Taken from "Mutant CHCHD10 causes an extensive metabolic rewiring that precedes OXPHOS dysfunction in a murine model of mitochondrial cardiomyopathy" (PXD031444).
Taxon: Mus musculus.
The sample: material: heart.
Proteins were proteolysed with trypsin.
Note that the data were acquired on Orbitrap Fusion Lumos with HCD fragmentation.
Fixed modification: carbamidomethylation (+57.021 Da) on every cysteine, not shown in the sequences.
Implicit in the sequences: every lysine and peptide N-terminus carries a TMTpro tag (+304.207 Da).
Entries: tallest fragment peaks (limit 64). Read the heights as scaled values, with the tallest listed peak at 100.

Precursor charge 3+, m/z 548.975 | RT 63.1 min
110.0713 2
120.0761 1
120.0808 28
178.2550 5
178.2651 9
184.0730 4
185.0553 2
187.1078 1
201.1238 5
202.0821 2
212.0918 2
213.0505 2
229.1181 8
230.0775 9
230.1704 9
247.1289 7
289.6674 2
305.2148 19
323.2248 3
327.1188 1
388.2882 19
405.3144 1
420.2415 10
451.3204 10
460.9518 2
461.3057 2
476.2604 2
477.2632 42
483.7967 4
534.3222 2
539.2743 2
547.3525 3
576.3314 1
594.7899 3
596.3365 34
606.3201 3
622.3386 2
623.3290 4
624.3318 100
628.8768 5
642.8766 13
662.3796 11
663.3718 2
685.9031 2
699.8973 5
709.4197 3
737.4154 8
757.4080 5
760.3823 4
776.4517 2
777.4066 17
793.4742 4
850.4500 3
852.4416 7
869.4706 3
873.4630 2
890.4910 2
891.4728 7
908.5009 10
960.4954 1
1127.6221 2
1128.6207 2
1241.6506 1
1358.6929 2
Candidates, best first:
* DGFIDKNDL (99%)
Modified residues: only the fixed ones | Molecular formula: C61[13C]14H119N13[15N]4O23 | Calculated monoisotopic mass: 1643.9016 Da | Share of listed intensity explained: 73% | Bond coverage: 8 of 8 | Species: Mus musculus | Observed mass: 1643.903 Da | Peptide ends: one end was not made by the enzyme | Order not fixed by the main ion series: none
Peak annotations:
- 247.1289: y2
- 793.4742: y4
- 908.5009: y5
- 420.2415: b1
- 477.2632: b2
- 624.3318: b3
- 737.4154: b4
- 852.4416: b5
- 642.8766: b6^2
- 699.8973: b7^2
- 757.4080: b8^2
- 229.1181: y2-H2O
- 776.4517: y4-NH3
- 890.4910: y5-H2O
- 891.4728: y5-NH3
- 606.3201: b3-H2O
- 596.3365: a3
- 709.4197: a4
- 202.0821: internal ND-CO
- 230.0775: internal ND
- 547.3525: internal KN
- 662.3796: internal DKN
- 777.4066: internal DKND
- 120.0808: Imm-F
- 305.2148: tag ion